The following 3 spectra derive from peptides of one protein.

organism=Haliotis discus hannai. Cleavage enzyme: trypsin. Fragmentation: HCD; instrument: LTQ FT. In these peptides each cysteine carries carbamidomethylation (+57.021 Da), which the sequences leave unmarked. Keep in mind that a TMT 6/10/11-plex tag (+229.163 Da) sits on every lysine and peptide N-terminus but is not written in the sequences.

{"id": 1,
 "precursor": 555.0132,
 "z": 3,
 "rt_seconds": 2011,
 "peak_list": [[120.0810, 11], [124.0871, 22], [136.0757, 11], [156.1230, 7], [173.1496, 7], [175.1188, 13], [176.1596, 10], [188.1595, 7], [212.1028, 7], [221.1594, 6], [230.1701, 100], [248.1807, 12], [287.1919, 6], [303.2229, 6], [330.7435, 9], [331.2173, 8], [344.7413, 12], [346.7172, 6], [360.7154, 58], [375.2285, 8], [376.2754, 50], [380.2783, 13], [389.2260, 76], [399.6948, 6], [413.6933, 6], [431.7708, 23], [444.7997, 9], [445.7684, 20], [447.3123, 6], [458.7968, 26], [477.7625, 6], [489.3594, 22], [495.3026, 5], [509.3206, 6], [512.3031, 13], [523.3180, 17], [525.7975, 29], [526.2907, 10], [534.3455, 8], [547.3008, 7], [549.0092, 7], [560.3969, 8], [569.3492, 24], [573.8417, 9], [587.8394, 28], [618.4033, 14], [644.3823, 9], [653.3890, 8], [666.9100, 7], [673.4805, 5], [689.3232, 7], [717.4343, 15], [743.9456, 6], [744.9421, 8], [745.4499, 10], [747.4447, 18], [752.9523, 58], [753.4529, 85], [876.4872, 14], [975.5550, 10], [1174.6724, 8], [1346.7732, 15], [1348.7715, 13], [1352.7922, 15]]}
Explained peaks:
376.2754 → y1
489.3594 → y2
618.4033 → y3
747.4447 → y4
876.4872 → y5
975.5550 → y6
666.9100 → y7²⁺
331.2173 → b1
344.7413 → b2²⁺
458.7968 → b4²⁺
523.3180 → b5²⁺
1174.6724 → b6
587.8394 → b6²⁺
644.3823 → b7²⁺
303.2229 → a1
549.0092 → p-H2O³⁺
230.1701 → intact tag
Interpretation: TKVEEELK
P(correct): 99%
Alternative assignments: nothing close

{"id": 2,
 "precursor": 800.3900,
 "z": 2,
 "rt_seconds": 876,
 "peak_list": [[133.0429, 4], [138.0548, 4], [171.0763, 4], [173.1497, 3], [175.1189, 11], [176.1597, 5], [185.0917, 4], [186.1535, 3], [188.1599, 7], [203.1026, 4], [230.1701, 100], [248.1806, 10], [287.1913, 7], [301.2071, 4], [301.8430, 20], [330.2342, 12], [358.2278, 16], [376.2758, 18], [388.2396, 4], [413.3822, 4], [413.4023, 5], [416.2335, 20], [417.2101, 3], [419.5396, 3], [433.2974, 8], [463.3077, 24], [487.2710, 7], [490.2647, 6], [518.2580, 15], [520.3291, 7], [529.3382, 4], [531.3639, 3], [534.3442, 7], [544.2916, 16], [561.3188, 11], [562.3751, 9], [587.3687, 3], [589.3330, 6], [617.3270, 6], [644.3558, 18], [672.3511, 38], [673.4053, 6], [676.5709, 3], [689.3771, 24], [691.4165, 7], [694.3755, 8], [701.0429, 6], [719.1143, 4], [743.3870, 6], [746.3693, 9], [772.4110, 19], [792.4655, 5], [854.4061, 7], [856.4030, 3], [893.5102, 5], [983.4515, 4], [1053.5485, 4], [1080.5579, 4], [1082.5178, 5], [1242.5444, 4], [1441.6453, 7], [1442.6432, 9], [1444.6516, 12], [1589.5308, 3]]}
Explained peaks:
376.2758 → y1
433.2974 → y2
534.3442 → y3
694.3755 → y4
854.4061 → y5
983.4515 → y6
1082.5178 → y7
1242.5444 → y8
358.2278 → b1
518.2580 → b2
617.3270 → b3
746.3693 → b4
330.2342 → a1
490.2647 → a2
589.3330 → a3
133.0429 → C(cam) immonium
230.1701 → intact tag
Interpretation: QCVECCTGK
P(correct): 99%
Alternative assignments: nothing close

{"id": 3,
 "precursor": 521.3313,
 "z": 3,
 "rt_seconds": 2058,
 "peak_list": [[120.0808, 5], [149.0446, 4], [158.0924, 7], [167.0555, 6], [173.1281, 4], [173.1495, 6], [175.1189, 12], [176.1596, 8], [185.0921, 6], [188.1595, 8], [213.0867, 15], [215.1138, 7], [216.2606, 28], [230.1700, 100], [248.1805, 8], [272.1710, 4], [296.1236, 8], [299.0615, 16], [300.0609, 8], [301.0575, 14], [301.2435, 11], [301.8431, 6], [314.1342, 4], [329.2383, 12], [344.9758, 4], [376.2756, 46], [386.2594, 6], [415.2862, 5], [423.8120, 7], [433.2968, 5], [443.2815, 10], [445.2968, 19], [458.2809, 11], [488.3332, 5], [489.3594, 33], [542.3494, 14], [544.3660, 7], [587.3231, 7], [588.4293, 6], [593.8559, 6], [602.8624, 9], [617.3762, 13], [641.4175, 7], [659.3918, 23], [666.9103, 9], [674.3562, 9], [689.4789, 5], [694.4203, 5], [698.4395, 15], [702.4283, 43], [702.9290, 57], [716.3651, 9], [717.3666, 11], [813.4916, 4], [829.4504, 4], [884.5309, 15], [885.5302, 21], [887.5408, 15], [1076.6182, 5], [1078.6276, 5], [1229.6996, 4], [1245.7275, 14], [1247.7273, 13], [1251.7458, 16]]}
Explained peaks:
376.2756 → y1
423.8120 → y3²⁺
488.3332 → y4²⁺
617.3762 → y6²⁺
329.2383 → b1
458.2809 → b2
587.3231 → b3
716.3651 → b4
829.4504 → b5
593.8559 → b6²⁺
301.2435 → a1
230.1700 → intact tag
Interpretation: VEEELKK
P(correct): 98%
Alternative assignments: nothing close

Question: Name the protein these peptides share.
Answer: 14-3-3zeta (A0A977THL2).

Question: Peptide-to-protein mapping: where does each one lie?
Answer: QCVECCTGK (31-39), TKVEEELK (97-104), VEEELKK (99-105).

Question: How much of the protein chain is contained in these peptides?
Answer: 18 of 273 amino acid residues (7%).